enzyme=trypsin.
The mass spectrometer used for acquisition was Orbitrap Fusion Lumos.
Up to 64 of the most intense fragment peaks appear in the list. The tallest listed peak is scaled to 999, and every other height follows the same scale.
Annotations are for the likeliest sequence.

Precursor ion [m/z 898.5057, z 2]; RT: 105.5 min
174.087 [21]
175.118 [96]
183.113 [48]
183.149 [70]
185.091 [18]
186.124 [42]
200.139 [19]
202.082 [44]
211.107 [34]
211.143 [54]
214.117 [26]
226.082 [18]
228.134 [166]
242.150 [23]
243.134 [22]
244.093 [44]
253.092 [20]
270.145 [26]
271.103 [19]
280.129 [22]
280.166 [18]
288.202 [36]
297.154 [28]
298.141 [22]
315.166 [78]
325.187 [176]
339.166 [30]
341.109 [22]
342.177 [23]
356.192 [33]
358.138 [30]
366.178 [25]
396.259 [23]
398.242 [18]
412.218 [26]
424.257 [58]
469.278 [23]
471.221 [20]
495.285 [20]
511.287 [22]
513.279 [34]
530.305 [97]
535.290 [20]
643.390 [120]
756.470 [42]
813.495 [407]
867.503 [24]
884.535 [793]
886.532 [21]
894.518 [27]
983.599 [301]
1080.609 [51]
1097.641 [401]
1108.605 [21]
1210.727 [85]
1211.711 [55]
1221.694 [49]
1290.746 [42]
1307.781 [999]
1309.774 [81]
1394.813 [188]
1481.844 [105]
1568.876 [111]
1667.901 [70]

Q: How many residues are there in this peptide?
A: It contains 17 residues.

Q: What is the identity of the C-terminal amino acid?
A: The residue is arginine (R).

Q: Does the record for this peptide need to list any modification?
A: Negative.

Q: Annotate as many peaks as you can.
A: y1 +R 175.118, y2 +L 288.202, y4 +NQ 530.305, y5 +L 643.390, y6 +L 756.470, y7 +G 813.495, y8 +A 884.535, y9 +V 983.599, y10 +N 1097.641, y11 +L 1210.727, y12 +P 1307.781, y13 +S 1394.813, y14 +S 1481.844, y15 +S 1568.876, b2 +LN 228.134, b3 +S 315.166, y4-NH3 513.279, y8-NH3 867.503, y10-NH3 1080.609, y12-NH3 1290.746, b2-NH3 211.107, b3-H2O 297.154, b3-NH3 298.141, b5-H2O 471.221, a2 200.139, int NS-CO 174.087, int PL-CO 183.149, int SP 185.091, int NV-CO 186.124, int NS 202.082, int PL 211.143, int NV 214.117, int QL 242.150, int PLN 325.187, int NVAG 342.177, int LNQ 356.192, int LNVA 398.242, int SPLN 412.218, int PLNV 424.257, int LLNQ 469.278

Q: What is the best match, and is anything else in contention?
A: LNSSSPLNVAGLLNQLR [confident, 99%]

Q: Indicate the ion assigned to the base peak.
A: m/z 1307.781 corresponds to y12, i.e. the last 12 residues (PLNVAGLLNQLR), charge 1+.

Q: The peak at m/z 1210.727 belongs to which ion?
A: The ion y11 accounts for m/z 1210.727: the last 11 residues (LNVAGLLNQLR), charge 1+.

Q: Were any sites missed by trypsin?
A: There are none.